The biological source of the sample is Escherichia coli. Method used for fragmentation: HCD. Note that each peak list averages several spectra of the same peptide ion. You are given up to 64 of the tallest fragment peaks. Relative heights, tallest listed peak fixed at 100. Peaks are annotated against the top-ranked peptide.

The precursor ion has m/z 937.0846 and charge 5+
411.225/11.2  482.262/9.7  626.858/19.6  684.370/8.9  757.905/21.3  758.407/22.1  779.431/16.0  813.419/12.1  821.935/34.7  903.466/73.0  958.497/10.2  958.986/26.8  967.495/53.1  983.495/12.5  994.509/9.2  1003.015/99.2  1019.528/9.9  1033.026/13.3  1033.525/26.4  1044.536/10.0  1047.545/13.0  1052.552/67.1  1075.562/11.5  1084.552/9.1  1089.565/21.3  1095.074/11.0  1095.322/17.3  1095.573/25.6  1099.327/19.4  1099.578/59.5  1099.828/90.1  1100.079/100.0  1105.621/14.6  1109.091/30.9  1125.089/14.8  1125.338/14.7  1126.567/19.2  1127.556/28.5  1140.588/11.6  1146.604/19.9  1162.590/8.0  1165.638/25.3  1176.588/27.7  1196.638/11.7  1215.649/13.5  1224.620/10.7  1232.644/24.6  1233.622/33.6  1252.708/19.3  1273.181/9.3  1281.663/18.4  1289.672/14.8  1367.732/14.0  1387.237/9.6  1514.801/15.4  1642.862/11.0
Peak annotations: 1100.079 y19-H2O++ | 1003.015 y17++ | 903.466 y15++ | 1052.552 y18++ | 967.495 y16++ | 821.935 y14++ | 1109.091 y19++ | 1176.588 b22++ | 958.986 y16-NH3++ | 1165.638 y20++ | 758.407 y13++ iso1 | 757.905 y13++ | 1089.565 b10 | 626.858 y11++ | 1252.708 y11 | 779.431 y7 | 1514.801 y13 | 1289.672 b24++ | 1367.732 y12 | 813.419 y14-NH3++ | 411.225 y3 | 1642.862 y14 | 958.497 y16-H2O++ | 482.262 y4 | 1387.237 y24++ | 994.509 y17-NH3++ | 684.370 y12++
Putative peptide: N[Deamidated]ATPITNKFTNTSGFANKTQDVLLVAQYQFDFGLRPSIAYTK
Confidence: uncertain, 50%
Other candidates: NATPITN[Deamidated]KFTNTSGFANKTQDVLLVAQYQFDFGLRPSIAYTK (outside chance, 30%); NATPITNKFTN[Deamidated]TSGFANKTQDVLLVAQYQFDFGLRPSIAYTK (outside chance, 5%); anything else (outside chance, 15%)
The peaks do not settle the modification site.
Protein match: Outer membrane porin F (ompF, P02931)
Residues: 258-299
Taxon: Escherichia coli